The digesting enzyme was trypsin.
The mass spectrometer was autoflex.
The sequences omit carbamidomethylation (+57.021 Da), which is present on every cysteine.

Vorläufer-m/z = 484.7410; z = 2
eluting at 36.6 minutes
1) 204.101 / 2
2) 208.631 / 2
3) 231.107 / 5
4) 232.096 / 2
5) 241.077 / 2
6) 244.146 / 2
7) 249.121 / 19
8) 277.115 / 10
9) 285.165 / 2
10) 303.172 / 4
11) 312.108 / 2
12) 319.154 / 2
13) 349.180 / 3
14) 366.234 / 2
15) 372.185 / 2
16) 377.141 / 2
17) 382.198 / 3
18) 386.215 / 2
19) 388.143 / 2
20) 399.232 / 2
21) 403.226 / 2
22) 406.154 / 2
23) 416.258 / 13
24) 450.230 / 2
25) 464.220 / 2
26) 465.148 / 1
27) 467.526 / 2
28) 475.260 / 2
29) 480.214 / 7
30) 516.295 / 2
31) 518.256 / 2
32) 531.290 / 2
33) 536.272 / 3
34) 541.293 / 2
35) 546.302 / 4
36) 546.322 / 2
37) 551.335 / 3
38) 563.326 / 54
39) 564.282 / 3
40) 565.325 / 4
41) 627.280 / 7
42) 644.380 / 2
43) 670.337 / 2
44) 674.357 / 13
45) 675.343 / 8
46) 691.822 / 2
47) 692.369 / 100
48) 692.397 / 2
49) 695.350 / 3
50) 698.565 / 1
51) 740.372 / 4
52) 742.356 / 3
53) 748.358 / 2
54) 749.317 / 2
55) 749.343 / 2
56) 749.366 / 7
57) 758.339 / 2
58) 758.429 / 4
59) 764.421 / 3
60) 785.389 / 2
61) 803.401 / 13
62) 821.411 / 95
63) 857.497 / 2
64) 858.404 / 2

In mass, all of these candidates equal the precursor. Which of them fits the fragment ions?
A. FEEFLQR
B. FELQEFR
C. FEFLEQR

Choice A (FEEFLQR).

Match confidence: very high, 99%
Peak assignments: 303.172 [y2], 416.258 [y3], 563.326 [y4], 692.369 [y5], 821.411 [y6], 277.115 [b2], 406.154 [b3], 285.165 [y2-H2O], 399.232 [y3-NH3], 546.302 [y4-NH3], 674.357 [y5-H2O], 675.343 [y5-NH3], 803.401 [y6-H2O], 388.143 [b3-H2O], 249.121 [a2], 518.256 [internal EFLQ]